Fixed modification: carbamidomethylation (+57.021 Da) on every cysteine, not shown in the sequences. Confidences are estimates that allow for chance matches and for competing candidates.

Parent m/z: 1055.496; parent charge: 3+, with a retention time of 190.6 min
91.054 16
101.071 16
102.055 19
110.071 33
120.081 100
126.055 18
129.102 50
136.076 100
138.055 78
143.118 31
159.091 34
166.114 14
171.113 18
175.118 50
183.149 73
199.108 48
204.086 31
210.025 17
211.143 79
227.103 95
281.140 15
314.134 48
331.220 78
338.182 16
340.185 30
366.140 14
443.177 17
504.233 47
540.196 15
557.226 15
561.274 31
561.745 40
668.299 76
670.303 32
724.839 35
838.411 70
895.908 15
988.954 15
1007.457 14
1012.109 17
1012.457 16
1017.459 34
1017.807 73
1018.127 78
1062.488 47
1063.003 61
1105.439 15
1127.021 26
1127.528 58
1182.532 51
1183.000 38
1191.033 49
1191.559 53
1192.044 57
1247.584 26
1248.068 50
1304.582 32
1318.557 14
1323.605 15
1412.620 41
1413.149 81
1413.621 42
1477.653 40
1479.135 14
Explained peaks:
- y1, 175.118
- y2, 331.220
- y2++, 166.114
- y4, 561.274
- y4++, 281.140
- y8, 1007.457
- y8++, 504.233
- y9++, 561.745
- y12++, 668.299
- y13++, 724.839
- y15++, 838.411
- y16++, 895.908
- y17++, 988.954
- y18++, 1062.488
- y19++, 1127.021
- y20++, 1191.033
- y21++, 1247.584
- y24++, 1412.620
- y26+++, 1017.459
- b2, 211.143
- b3, 340.185
- b6, 670.303
- y9-NH3, 1105.439
- y12-NH3, 1318.557
- y20-NH3++, 1182.532
- a2, 183.149
- int(IG-CO), 143.118
- int(IG), 171.113
- int(PE-CO), 199.108
- int(PE), 227.103
- int(PES), 314.134
- int(PESE), 443.177
- Imm-Q, 101.071
- Imm-E, 102.055
- Imm-F, 120.081
- Imm-W, 159.091
- y19++ isotope, 1127.528
Shortlist:
1. LPESENLQEFWDNLIGGVDMVTDDDRR selected as M+1 (high)
PTMs: none | Matched intensity: 58% | Taxon: Homo sapiens | Precursor neutral mass: 3163.466 Da (M+1 peak)

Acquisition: Source organism: Homo sapiens. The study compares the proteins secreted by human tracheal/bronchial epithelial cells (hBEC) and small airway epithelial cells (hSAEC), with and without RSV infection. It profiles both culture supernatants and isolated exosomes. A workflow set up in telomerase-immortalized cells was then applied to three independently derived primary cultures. Proteolysis: trypsin. MS/MS fragmentation: HCD.